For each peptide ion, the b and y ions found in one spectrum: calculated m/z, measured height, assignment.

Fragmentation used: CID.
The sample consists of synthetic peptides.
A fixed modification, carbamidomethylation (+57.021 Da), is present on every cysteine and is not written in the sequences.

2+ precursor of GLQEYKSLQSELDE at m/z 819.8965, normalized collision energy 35
263.087 <8> = y_2 | 299.171 <4> = b_3 | 376.171 <16> = y_3 |
428.214 <8> = b_4 | 505.214 <7> = y_4 | 524.277 <4> = b_9++ |
524.761 <4> = y_9++ | 567.793 <4> = b_10++ | 591.277 <30> = b_5 |
592.246 <43> = y_5 | 606.293 <1> = y_10++ | 632.314 <31> = b_11++ |
670.814 <7> = y_11++ | 688.856 <37> = b_12++ | 719.372 <14> = b_6 |
720.305 <34> = y_6 | 734.844 <20> = y_12++ | 746.370 <94> = b_13++ |
791.386 <10> = y_13++ | 806.404 <8> = b_7 | 833.389 <4> = y_7 |
919.488 <40> = b_8 | 920.421 <39> = y_8 | 1047.547 <100> = b_9 |
1048.516 <61> = y_9 | 1134.579 <19> = b_10 | 1211.579 <13> = y_10 |
1263.622 <37> = b_11 | 1340.622 <10> = y_11 | 1376.706 <24> = b_12

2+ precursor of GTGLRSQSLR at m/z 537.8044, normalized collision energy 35
175.119 <35> = y_1 | 216.098 <3> = b_3 | 288.203 <9> = y_2 |
329.182 <4> = b_4 | 373.717 <4> = y_6++ | 375.235 <17> = y_3 |
394.206 <1> = b_8++ | 430.259 <4> = y_7++ | 450.749 <23> = b_9++ |
458.770 <13> = y_8++ | 485.283 <24> = b_5 | 503.294 <23> = y_4 |
509.294 <5> = y_9++ | 572.315 <13> = b_6 | 590.326 <79> = y_5 |
700.374 <19> = b_7 | 746.427 <3> = y_6 | 787.406 <31> = b_8 |
900.490 <100> = b_9

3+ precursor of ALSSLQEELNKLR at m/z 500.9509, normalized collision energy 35
185.128 <6> = b_2 | 515.288 <6> = y_8++ | 571.830 <2> = y_9++ |
615.346 <3> = y_10++ | 658.862 <100> = y_11++ | 663.867 <1> = b_12++ |
715.404 <2> = y_12++

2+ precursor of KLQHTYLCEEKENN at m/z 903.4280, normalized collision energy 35
370.245 <4> = b_3 | 376.146 <2> = y_3 | 504.241 <14> = y_4 |
507.304 <16> = b_4 | 587.290 <2> = b_9++ | 599.756 <1> = y_9++ |
608.352 <6> = b_5 | 633.284 <13> = y_5 | 651.811 <9> = b_10++ |
715.858 <13> = b_11++ | 718.809 <5> = y_11++ | 762.326 <12> = y_6 |
771.415 <55> = b_6 | 780.380 <52> = b_12++ | 782.838 <6> = y_12++ |
837.401 <100> = b_13++ | 839.380 <23> = y_13++ | 884.499 <37> = b_7 |
922.357 <17> = y_7 | 1035.441 <13> = y_8 | 1044.530 <15> = b_8 |
1173.572 <28> = b_9 | 1198.505 <16> = y_9 | 1299.552 <18> = y_10 |
1302.615 <35> = b_10 | 1430.710 <15> = b_11 | 1436.611 <16> = y_11 |
1559.752 <3> = b_12

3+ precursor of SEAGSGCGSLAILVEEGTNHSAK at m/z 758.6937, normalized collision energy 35
217.082 <2> = b_2 | 288.119 <6> = b_3 | 345.140 <2> = b_4 |
432.173 <3> = b_5 | 486.723 <1> = y_9++ | 489.194 <1> = b_6 |
536.257 <1> = y_10++ | 556.284 <1> = y_5 | 592.799 <2> = y_11++ |
649.225 <3> = b_7 | 657.331 <6> = y_6 | 684.859 <4> = y_13++ |
706.246 <2> = b_8 | 714.353 <6> = y_7 | 741.402 <41> = y_14++ |
784.918 <5> = y_15++ | 813.428 <28> = y_16++ | 843.396 <5> = y_8 |
893.444 <26> = y_17++ | 906.362 <2> = b_10 | 921.954 <75> = y_18++ |
965.470 <41> = y_19++ | 972.438 <3> = y_9 | 977.399 <1> = b_11 |
985.450 <13> = b_20++ | 993.981 <90> = y_20++ | 1029.500 <100> = y_21++ |
1064.484 <2> = b_22++ | 1071.506 <2> = y_10 | 1184.591 <1> = y_11

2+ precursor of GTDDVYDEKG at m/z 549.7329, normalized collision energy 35
159.076 <2> = b_2 | 204.134 <4> = y_2 | 274.103 <11> = b_3 |
333.177 <21> = y_3 | 355.671 <2> = y_6++ | 389.130 <19> = b_4 |
413.185 <4> = y_7++ | 448.204 <31> = y_4 | 470.698 <9> = y_8++ |
488.199 <45> = b_5 | 512.217 <100> = b_9++ | 521.222 <13> = y_9++ |
611.267 <67> = y_5 | 651.262 <33> = b_6 | 710.336 <25> = y_6 |
766.289 <34> = b_7 | 825.362 <21> = y_7 | 895.332 <12> = b_8 |
940.389 <25> = y_8

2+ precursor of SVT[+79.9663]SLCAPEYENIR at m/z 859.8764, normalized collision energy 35
368.122 <6> = b_3 | 402.246 <5> = y_3 | 455.154 <9> = b_4 |
460.727 <1> = y_7++ | 531.289 <7> = y_4 | 568.238 <3> = b_5 |
576.261 <3> = y_9++ | 632.803 <4> = y_10++ | 676.319 <2> = y_11++ |
694.352 <10> = y_5 | 728.268 <11> = b_6 | 799.306 <7> = b_7 |
816.360 <4> = y_13++ | 823.394 <8> = y_6 | 920.447 <100> = y_7 |
991.484 <39> = y_8 | 1025.401 <2> = b_9 | 1151.515 <45> = y_9 |
1188.464 <2> = b_10 | 1264.599 <16> = y_10 | 1317.507 <1> = b_11 |
1351.631 <3> = y_11 | 1544.634 <3> = b_13

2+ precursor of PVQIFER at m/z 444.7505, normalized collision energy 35
175.119 <5> = y_1 | 197.128 <24> = b_2 | 304.162 <4> = y_2 |
325.187 <29> = b_3 | 346.690 <1> = y_5++ | 396.224 <2> = y_6++ |
451.230 <17> = y_3 | 564.314 <39> = y_4 | 585.340 <2> = b_5 |
692.373 <100> = y_5 | 714.382 <2> = b_6 | 791.441 <10> = y_6

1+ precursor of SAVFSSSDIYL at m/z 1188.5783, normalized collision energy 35
405.213 <2> = b_4 | 492.245 <3> = b_5 | 579.277 <3> = b_6 |
666.309 <2> = b_7 | 697.340 <2> = y_6 | 781.336 <31> = b_8 |
784.372 <4> = y_7 | 894.420 <100> = b_9 | 931.441 <8> = y_8 |
1030.509 <3> = y_9 | 1057.484 <98> = b_10

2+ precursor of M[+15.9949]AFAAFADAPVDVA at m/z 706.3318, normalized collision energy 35
304.150 <4> = y_3 | 437.185 <12> = b_4 | 500.271 <87> = y_5 |
508.222 <25> = b_5 | 571.309 <54> = y_6 | 655.291 <100> = b_6 |
686.336 <38> = y_7 | 726.328 <38> = b_7 | 757.373 <87> = y_8 |
841.355 <67> = b_8 | 904.441 <33> = y_9 | 912.392 <96> = b_9 |
975.478 <12> = y_10 | 1108.513 <25> = b_11 | 1223.540 <71> = b_12

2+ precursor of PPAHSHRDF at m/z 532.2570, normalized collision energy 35
166.086 <2> = y_1 | 195.113 <3> = b_2 | 266.150 <5> = b_3 |
281.113 <2> = y_2 | 314.154 <2> = b_6++ | 392.204 <19> = b_7++ |
399.686 <20> = y_6++ | 403.209 <11> = b_4 | 435.204 <16> = y_7++ |
437.214 <7> = y_3 | 449.718 <59> = b_8++ | 483.731 <100> = y_8++ |
490.241 <5> = b_5 | 574.273 <11> = y_4 | 627.300 <11> = b_6 |
661.305 <29> = y_5 | 798.364 <16> = y_6 | 869.401 <15> = y_7 |
966.454 <12> = y_8

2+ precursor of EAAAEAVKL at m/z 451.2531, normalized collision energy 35
132.102 <15> = y_1 | 201.087 <12> = b_2 | 215.655 <1> = y_4++ |
260.197 <100> = y_2 | 272.124 <8> = b_3 | 280.176 <3> = y_5++ |
315.695 <4> = y_6++ | 343.161 <4> = b_4 | 351.213 <6> = y_7++ |
359.265 <17> = y_3 | 385.706 <36> = b_8++ | 386.732 <9> = y_8++ |
430.302 <50> = y_4 | 472.204 <3> = b_5 | 559.345 <27> = y_5 |
630.382 <10> = y_6 | 642.309 <19> = b_7 | 701.419 <8> = y_7 |
770.404 <21> = b_8 | 772.456 <1> = y_8

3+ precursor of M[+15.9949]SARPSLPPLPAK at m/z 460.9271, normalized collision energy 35
147.113 <2> = y_1 | 158.105 <1> = y_3++ | 231.610 <1> = b_4++ |
235.075 <3> = b_2 | 311.700 <100> = y_6++ | 315.203 <4> = y_3 |
323.652 <2> = b_6++ | 368.242 <1> = y_7++ | 380.195 <24> = b_7++ |
411.758 <3> = y_8++ | 428.287 <2> = y_4 | 428.721 <12> = b_8++ |
477.247 <2> = b_9++ | 525.340 <26> = y_5 | 533.789 <2> = b_10++ |
538.335 <3> = y_10++ | 559.266 <3> = b_5 | 573.853 <13> = y_11++ |
582.316 <3> = b_11++ | 617.369 <11> = y_12++ | 622.392 <47> = y_6 |
646.298 <4> = b_6 | 735.476 <1> = y_7 | 759.382 <28> = b_7

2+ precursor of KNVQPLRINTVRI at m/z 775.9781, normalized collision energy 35
243.145 <1> = b_2 | 288.203 <2> = y_2 | 342.214 <4> = b_3 |
358.227 <1> = y_6++ | 387.271 <10> = y_3 | 418.759 <2> = b_7++ |
436.277 <4> = y_7++ | 470.272 <3> = b_4 | 475.301 <1> = b_8++ |
488.319 <4> = y_4 | 532.322 <4> = b_9++ | 541.346 <7> = y_9++ |
567.325 <1> = b_5 | 582.846 <2> = b_10++ | 602.362 <7> = y_5 |
605.375 <3> = y_10++ | 632.380 <6> = b_11++ | 654.909 <11> = y_11++ |
680.409 <5> = b_6 | 710.431 <100> = b_12++ | 711.931 <34> = y_12++ |
715.446 <11> = y_6 | 836.510 <6> = b_7 | 871.547 <2> = y_7 |
949.594 <3> = b_8 | 984.631 <1> = y_8 | 1063.637 <14> = b_9 |
1081.684 <8> = y_9 | 1164.685 <13> = b_10 | 1263.753 <11> = b_11 |
1308.811 <1> = y_11